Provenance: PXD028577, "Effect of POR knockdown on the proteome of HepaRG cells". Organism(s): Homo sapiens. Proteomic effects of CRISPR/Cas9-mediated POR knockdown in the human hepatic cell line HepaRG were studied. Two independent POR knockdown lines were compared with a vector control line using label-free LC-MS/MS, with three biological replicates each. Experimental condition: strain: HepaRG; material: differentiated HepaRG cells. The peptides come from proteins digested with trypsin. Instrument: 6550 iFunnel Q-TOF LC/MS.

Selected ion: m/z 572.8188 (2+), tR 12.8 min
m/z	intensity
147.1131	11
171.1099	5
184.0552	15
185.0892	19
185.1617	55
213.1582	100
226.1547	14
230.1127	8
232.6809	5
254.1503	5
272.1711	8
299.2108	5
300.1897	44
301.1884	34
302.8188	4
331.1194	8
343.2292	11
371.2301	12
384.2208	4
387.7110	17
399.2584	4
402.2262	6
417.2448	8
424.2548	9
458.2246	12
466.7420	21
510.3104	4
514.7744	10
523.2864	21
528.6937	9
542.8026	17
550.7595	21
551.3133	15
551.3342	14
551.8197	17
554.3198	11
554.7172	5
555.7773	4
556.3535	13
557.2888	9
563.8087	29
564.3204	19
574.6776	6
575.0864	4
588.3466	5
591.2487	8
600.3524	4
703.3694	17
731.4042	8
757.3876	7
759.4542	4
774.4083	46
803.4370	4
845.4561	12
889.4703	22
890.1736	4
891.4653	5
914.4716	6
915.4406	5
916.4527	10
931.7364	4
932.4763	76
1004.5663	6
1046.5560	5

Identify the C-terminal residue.
Lysine (K).

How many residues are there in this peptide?
11 residues long.

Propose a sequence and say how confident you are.
VLSAADK[+43.0058]GNVK
Probability correct: 85%

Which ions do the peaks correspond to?
147.1131 (y1+ +K); 417.2448 (y4+ +GNV); 588.3466 (y5+ +K[+43.0058]); 703.3694 (y6+ +D); 774.4083 (y7+ +A); 387.7110 (y7++); 845.4561 (y8+ +A); 932.4763 (y9+ +S); 466.7420 (y9++); 523.2864 (y10++ +L); 213.1582 (b2+ +VL); 300.1897 (b3+ +S); 371.2301 (b4+ +A); 557.2888 (b6+ +AD); 757.3876 (y7-NH3+); 914.4716 (y9-H2O+); 915.4406 (y9-NH3+); 458.2246 (y9-NH3++); 514.7744 (y10-NH3++); 424.2548 (b5-H2O+); 185.1617 (a2+); 563.8087 (precursor-H2O++); 230.1127 (internal SAA)

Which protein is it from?
Hemoglobin subunit alpha (HBA, P01966, Bos taurus), residues 2 to 12.

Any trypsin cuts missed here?
Count: 0.

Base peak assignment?
It is b2+ at m/z 213.1582: the first 2 residues (VL), charge 1+.

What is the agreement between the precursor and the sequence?
Calculation gives m/z 572.8197, hence an error of -1.5 ppm.